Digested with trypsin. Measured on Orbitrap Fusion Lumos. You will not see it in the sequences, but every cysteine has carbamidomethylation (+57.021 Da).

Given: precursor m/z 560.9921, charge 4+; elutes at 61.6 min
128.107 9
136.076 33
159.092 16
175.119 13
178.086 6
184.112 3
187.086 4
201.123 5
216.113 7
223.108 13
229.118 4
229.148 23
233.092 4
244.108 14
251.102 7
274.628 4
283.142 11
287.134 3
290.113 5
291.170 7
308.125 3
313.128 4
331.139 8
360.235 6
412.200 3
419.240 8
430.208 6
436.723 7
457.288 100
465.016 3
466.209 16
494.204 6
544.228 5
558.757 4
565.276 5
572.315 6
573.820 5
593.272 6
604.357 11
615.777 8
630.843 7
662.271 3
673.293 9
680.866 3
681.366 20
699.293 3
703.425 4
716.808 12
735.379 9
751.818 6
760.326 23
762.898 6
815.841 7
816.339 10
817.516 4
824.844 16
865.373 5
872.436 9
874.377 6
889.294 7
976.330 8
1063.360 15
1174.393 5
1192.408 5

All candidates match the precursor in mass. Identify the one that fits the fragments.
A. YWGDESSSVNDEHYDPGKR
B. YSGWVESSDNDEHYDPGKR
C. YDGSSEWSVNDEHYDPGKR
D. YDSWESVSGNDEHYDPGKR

Answer: B, YSGWVESSDNDEHYDPGKR.

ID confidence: 0.99
Fragment matches: y1 at 175.119, y3 at 360.235, y4 at 457.288, y4++ at 229.148, y5 at 572.315, y6 at 735.379, y7 at 872.436, y7++ at 436.723, y9++ at 558.757, y10++ at 615.777, y11++ at 673.293, y12++ at 716.808, y13++ at 760.326, y14++ at 824.844, y15++ at 874.377, b2 at 251.102, b3 at 308.125, b4 at 494.204, b5 at 593.272, y13-NH3++ at 751.818, y14-H2O++ at 815.841, y14-NH3++ at 816.339, y15-H2O++ at 865.373, b2-H2O at 233.092, b3-H2O at 290.113, a2 at 223.108, a4 at 466.209, a5 at 565.276, VE-CO internal at 201.123, GW-CO internal at 216.113, VE internal at 229.118, GW internal at 244.108, SGW-H2O internal at 313.128, SGW internal at 331.139, SGWV internal at 430.208, imm Y at 136.076, imm W at 159.092